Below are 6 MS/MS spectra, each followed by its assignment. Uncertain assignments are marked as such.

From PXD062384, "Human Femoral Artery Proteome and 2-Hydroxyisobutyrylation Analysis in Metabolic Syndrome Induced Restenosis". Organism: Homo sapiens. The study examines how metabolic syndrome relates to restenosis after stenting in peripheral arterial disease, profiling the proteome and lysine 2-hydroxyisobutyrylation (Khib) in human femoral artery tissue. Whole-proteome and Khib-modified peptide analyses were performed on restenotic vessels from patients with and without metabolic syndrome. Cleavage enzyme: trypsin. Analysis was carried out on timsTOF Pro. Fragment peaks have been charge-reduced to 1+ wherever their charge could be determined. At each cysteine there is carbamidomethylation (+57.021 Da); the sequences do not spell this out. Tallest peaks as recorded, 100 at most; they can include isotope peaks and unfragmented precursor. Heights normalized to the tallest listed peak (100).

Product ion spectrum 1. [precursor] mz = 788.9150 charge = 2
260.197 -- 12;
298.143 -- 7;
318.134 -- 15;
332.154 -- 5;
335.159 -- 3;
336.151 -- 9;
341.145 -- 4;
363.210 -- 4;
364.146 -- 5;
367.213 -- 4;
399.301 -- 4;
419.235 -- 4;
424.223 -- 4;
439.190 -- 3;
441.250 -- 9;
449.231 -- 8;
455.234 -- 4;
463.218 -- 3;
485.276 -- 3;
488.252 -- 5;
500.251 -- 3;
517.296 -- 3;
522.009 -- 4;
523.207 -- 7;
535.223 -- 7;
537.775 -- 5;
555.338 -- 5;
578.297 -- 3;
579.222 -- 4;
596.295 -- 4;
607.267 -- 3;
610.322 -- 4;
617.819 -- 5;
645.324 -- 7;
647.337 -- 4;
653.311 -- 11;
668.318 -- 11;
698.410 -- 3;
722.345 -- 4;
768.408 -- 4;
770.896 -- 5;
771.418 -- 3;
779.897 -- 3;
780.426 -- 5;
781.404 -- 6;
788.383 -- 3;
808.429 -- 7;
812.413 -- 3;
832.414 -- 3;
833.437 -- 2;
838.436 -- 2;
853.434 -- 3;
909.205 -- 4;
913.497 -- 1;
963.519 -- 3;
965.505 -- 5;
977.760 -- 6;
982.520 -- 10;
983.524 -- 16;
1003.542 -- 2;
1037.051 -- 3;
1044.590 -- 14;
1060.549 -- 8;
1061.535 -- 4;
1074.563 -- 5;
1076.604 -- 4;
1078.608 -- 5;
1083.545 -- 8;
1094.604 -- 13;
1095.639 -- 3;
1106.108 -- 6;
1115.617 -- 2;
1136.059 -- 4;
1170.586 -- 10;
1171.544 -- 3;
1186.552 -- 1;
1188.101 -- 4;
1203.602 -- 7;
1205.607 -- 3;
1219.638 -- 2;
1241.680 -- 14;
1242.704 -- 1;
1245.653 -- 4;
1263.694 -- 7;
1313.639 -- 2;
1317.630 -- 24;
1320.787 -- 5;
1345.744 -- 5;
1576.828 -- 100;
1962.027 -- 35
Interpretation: FSTFLSLLEAADLK plus a sodium ion in place of a proton (+21.982 Da), site not determined, possible, 40%
Assignments: 260.197 (y_2), 336.151 (b_3), 517.296 (y_5), 578.297 (b_5-H2O), 596.295 (b_5), 668.318 (y_6), 779.897 (precursor-H2O^2), 781.404 (y_7), 963.519 (y_9-H2O), 1060.549 (b_9), 1076.604 (y_10-H2O), 1094.604 (y_10), 1241.680 (y_11), 1317.630 (b_12), 1576.828 (precursor)

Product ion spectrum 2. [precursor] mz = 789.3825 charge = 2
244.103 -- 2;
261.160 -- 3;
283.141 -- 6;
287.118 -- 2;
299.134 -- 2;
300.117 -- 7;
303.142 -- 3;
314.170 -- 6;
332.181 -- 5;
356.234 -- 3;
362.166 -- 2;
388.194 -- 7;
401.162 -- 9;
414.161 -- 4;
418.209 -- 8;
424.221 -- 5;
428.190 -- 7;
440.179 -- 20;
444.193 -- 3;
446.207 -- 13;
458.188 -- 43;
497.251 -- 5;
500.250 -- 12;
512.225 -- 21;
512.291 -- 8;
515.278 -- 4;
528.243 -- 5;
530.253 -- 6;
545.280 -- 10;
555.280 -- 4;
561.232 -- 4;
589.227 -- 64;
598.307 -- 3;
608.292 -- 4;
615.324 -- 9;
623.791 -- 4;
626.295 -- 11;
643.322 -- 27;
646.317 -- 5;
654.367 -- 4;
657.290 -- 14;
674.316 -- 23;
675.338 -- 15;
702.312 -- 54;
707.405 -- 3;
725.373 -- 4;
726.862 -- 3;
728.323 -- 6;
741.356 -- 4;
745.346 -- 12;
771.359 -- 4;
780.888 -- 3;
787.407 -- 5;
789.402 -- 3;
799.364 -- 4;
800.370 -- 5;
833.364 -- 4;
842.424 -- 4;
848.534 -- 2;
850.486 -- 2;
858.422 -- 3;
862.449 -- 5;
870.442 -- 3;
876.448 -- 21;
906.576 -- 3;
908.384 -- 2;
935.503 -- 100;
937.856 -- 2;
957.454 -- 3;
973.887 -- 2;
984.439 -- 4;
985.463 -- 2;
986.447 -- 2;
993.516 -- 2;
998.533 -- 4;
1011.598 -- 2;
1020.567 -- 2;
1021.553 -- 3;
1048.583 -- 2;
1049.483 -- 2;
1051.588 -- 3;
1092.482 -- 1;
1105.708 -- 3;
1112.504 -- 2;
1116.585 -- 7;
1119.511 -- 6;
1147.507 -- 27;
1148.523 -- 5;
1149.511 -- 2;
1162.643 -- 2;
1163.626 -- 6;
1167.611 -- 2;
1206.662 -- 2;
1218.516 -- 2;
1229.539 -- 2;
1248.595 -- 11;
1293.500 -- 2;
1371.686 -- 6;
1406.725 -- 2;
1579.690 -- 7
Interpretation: [Delta:H(2)C(2)]-TGDTGMLPANYVEAI, probable, 90%
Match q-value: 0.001
Assignments: 283.141 (internal PAN), 300.117 (b_3), 314.170 (y_3-H2O), 332.181 (y_3), 401.162 (b_4), 440.179 (b_5-H2O), 458.188 (b_5), 561.232 (a_6), 589.227 (b_6), 674.316 (a_7), 702.312 (b_7), 799.364 (b_8), 876.448 (y_8), 984.439 (b_10), 1119.511 (a_11), 1147.507 (b_11), 1229.539 (b_12-NH3)

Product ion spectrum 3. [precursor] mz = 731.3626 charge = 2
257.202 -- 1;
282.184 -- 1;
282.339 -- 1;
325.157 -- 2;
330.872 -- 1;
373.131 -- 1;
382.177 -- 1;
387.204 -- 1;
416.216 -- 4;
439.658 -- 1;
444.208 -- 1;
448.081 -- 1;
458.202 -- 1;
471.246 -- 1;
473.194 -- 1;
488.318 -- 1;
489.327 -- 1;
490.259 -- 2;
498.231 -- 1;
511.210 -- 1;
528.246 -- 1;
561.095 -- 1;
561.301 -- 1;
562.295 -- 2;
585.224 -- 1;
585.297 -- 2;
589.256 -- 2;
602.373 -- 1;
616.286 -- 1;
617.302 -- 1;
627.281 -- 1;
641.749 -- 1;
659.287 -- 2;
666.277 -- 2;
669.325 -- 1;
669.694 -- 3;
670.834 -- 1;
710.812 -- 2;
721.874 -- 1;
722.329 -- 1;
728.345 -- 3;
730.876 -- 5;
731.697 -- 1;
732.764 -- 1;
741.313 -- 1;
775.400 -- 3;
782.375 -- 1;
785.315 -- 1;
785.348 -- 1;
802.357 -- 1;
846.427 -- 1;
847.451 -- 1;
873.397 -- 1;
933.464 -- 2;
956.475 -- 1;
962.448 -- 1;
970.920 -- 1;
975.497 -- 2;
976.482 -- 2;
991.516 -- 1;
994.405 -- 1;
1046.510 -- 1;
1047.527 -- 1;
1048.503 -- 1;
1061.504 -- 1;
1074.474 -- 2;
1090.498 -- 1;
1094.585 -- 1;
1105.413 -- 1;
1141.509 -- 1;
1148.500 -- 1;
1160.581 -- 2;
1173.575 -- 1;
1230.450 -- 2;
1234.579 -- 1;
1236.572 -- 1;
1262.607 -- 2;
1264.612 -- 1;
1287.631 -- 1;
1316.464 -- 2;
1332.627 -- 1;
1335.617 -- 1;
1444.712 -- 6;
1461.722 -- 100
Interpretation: KATDAEADVASLN[Deamidated]R, likely, 75%
Assignments: 416.216 (b_4), 490.259 (y_4), 561.301 (y_5), 616.286 (b_6), 669.325 (b_7-H2O), 775.400 (y_7), 802.357 (b_8), 846.427 (y_8), 1046.510 (y_10), 1262.607 (y_12), 1287.631 (b_13), 1461.722 (precursor)

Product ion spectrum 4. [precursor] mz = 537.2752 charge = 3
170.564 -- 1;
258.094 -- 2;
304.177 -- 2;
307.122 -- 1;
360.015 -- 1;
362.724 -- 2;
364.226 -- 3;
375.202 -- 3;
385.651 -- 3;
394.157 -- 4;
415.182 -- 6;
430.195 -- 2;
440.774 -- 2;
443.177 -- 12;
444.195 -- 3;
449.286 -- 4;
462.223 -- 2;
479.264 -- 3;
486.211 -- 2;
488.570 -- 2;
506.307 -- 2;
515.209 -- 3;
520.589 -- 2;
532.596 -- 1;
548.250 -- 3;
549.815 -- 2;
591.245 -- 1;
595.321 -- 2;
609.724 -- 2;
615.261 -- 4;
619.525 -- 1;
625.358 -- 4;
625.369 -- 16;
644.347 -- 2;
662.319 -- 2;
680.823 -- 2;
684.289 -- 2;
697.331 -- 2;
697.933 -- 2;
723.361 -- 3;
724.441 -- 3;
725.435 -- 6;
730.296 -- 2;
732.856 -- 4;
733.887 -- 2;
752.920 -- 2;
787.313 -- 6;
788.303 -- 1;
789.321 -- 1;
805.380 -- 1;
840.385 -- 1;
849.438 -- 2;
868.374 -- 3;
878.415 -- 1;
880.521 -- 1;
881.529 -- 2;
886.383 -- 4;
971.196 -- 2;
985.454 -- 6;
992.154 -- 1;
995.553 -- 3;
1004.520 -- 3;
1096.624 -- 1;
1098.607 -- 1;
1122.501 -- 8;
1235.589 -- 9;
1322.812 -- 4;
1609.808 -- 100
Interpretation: ADHHATN[Ammonia-loss]GVVHLIDK, unlikely, 35%
Assignments: 304.177 (y_5-H2O^2), 362.724 (y_6^2), 385.651 (b_8-NH3^2), 394.157 (b_8^2), 440.774 (y_8^2), 443.177 (b_4-H2O), 449.286 (internal VVHL), 479.264 (internal HLID), 615.261 (b_6-H2O), 625.369 (y_5), 723.361 (b_14-H2O^2), 724.441 (y_6), 730.296 (b_7), 787.313 (b_8), 868.374 (b_9-H2O), 880.521 (y_8), 886.383 (b_9), 985.454 (b_10), 1122.501 (b_11), 1235.589 (b_12), 1609.808 (precursor)

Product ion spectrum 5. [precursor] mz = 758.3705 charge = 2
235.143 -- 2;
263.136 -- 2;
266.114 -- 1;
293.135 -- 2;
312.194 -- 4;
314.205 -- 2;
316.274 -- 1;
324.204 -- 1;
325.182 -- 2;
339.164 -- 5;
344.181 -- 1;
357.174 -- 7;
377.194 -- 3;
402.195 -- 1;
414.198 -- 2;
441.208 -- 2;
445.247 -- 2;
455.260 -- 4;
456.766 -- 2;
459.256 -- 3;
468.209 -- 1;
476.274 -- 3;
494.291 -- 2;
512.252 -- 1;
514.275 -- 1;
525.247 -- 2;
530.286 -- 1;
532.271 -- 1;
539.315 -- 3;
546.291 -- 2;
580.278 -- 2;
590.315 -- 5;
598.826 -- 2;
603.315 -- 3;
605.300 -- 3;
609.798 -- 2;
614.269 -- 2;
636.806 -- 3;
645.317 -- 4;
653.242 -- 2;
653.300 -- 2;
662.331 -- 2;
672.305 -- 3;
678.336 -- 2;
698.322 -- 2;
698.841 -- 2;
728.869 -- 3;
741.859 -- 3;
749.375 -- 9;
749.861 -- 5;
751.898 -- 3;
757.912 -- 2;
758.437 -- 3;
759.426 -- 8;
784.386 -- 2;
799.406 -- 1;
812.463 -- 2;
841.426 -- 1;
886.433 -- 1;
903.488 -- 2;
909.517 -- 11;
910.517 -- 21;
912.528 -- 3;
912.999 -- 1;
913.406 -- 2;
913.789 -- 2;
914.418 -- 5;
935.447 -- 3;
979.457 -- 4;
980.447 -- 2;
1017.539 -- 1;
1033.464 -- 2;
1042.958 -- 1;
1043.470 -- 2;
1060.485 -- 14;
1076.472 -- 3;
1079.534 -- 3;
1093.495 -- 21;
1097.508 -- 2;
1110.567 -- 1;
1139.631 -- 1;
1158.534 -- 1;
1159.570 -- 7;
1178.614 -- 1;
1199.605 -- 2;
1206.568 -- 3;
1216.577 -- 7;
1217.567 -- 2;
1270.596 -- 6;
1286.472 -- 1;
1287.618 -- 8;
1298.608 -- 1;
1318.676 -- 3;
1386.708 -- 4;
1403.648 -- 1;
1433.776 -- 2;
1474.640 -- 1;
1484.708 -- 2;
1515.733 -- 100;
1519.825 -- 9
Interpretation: EVQVFEITENSAK + a sodium ion in place of a proton (+21.982 Da) (site open), probable, 90%
Assignments: 339.164 (b_3-H2O), 357.174 (b_3), 402.195 (y_4-NH3), 580.278 (y_10^2), 603.315 (b_5), 749.375 (precursor-H2O^2), 749.861 (precursor-NH3^2), 784.386 (y_7), 913.406 (y_8), 1043.470 (y_9-NH3), 1060.485 (y_9), 1097.508 (b_9), 1159.570 (y_10), 1270.596 (y_11-NH3), 1287.618 (y_11), 1298.608 (b_11), 1386.708 (y_12), 1515.733 (precursor)

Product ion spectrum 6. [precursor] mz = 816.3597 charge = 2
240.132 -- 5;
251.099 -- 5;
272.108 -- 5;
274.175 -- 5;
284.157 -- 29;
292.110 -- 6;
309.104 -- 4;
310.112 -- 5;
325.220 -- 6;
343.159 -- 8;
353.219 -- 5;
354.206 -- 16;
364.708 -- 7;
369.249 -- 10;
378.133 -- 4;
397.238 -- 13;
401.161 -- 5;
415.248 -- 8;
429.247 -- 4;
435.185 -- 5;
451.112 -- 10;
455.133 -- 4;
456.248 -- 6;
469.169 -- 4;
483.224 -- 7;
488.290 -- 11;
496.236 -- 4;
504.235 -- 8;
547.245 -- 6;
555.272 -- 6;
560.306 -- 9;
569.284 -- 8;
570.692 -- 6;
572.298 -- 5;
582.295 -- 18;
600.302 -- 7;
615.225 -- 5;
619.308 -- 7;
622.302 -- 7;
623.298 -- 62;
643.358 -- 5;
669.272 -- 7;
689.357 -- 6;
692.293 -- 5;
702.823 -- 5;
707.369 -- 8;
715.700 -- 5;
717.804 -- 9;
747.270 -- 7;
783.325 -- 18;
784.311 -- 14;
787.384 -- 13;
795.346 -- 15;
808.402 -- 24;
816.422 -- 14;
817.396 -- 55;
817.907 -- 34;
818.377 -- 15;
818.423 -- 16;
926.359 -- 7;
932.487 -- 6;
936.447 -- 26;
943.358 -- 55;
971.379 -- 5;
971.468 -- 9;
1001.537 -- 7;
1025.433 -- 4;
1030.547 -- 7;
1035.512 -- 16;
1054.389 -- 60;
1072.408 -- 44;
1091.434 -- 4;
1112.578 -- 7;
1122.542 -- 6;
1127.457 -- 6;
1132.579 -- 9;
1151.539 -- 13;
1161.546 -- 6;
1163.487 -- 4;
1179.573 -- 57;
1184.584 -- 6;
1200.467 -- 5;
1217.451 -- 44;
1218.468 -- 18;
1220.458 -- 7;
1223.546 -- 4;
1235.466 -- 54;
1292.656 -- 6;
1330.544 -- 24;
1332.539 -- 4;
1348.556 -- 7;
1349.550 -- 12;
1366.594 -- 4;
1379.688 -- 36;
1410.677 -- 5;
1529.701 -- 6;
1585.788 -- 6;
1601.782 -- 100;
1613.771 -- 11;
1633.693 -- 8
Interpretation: T[Dehydrated]TVLYECCPGYMR, unlikely, 35%; or TT[Dehydrated]VLYECCPGYMR, unlikely, 35%; or TTVLYE[Dehydrated]CCPGYMR, unlikely, 15%
The site of the modification is ambiguous.
Assignments for the first candidate: 284.157 (b_3), 369.249 (a_4), 397.238 (b_4), 560.306 (b_5), 623.298 (y_5), 689.357 (b_6), 783.325 (y_6), 943.358 (y_7), 1054.389 (y_8-H2O), 1072.408 (y_8), 1163.487 (b_10), 1217.451 (y_9-H2O), 1235.466 (y_9), 1330.544 (y_10-H2O), 1348.556 (y_10)